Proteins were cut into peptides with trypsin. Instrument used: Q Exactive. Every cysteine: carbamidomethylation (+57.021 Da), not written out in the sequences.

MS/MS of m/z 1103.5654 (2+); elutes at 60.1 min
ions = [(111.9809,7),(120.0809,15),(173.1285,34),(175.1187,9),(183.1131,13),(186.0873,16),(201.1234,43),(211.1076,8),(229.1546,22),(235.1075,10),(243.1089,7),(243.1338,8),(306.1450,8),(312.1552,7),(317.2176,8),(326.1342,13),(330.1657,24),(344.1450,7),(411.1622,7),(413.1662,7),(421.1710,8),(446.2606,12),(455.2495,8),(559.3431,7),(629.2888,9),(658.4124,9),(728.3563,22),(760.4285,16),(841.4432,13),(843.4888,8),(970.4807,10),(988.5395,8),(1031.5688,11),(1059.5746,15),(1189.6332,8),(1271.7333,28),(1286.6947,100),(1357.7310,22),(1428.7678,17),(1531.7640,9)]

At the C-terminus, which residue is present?
Lysine, i.e. K.

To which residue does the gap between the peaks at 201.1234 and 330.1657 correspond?
Peak-to-peak difference 129.0423; matches glutamate (E), residue mass 129.0426.

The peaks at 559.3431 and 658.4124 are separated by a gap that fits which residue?
It works out to 99.0693, which fits valine (V) (residue mass 99.0684).

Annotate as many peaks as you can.
317.22 -> y3, 446.26 -> y4, 559.34 -> y5, 658.41 -> y6, 843.49 -> y8, 1031.57 -> y10, 1189.63 -> y12, 1286.69 -> y13, 1357.73 -> y14, 1428.77 -> y15, 201.12 -> b2, 330.17 -> b3, 183.11 -> b2-H2O, 312.16 -> b3-H2O, 173.13 -> a2, 186.09 -> internal GQ, 235.11 -> internal SF, 243.13 -> internal IE, 306.15 -> internal SFA, 326.13 -> internal EVD-H2O, 344.15 -> internal EVD, 421.17 -> internal DSFA, 120.08 -> Imm-F

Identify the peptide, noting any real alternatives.
1. SIEVDSFAAPGTSTGQVIEGLK - confident

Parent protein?
Hydrophobe/amphiphile efflux-1 HAE1 (Synpcc7942_2369, Q31KM0), residues 827 to 848 (other genes whose proteins hold it: 1).

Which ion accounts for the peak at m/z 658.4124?
The peak at m/z 658.4124 comes from y6, that is, the last 6 residues (VIEGLK), charge 1+.

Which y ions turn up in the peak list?
y3, y4, y5, y6, y8, y10, y12, y13, y14 and y15.

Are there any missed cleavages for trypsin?
No missed cleavages.